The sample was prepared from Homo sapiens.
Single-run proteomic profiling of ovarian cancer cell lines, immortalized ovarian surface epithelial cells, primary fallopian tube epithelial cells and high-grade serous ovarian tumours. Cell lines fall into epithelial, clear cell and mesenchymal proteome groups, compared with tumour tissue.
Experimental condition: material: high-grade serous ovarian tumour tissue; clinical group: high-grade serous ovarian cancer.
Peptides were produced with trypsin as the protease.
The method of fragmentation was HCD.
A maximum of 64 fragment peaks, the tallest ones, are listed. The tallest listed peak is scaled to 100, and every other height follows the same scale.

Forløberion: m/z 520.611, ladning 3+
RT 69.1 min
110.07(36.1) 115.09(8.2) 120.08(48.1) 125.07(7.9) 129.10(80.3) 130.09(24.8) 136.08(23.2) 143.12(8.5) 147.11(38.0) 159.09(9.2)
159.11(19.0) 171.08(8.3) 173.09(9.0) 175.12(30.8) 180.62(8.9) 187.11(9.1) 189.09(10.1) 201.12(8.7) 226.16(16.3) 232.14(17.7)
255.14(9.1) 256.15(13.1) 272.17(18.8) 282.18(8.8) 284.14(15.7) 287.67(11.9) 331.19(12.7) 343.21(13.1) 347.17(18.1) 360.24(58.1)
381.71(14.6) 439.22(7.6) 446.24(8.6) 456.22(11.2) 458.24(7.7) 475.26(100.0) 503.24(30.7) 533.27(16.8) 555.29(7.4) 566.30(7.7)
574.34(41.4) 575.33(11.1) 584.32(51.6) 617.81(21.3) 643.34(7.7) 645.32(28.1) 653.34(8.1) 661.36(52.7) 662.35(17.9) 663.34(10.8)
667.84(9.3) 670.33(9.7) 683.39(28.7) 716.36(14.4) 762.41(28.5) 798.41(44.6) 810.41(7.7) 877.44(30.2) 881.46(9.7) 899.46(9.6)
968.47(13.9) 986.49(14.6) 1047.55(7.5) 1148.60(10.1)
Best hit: KPWTAVDTSVDGRK - near certain
Modified residues: none
Molecular formula: C68H110N20O22
Calculated mass: 1558.8104 Da
From protein: Cation-independent mannose-6-phosphate receptor (IGF2R, P11717)
Measured neutral mass: 1558.811 Da
Order taken from the database: G12-R13
Interpreted peaks: y1-H2O 129.10 | y1-NH3 130.09 | y1 147.11 | immonium W 159.09 | internal-SV-CO 159.11 | internal-TS-H2O 171.08 | internal-TA 173.09 | y3 2+ 180.62 | internal-SV 187.11 | internal-TS 189.09 | b2 226.16 | internal-PW-CO 256.15 | internal-PW 284.14 | y5 2+ 287.67 | y6 2+ 331.19 | y3-NH3 343.21 | y3 360.24 | y7 2+ 381.71 | y8 2+ 439.22 | internal-PWTA 456.22 | y4-NH3 458.24 | y4 475.26 | internal-PWTAV 555.29 | b5-H2O 566.30 | b5 584.32 | y6 661.36 | y12 2+ 667.84 | b6 683.39 | y13 2+ 716.36 | y7 762.41 | b7 798.41 | y8 877.44 | b8-H2O 881.46 | b8 899.46 | b9-H2O 968.47 | b9 986.49 | y10 1047.55 | y11 1148.60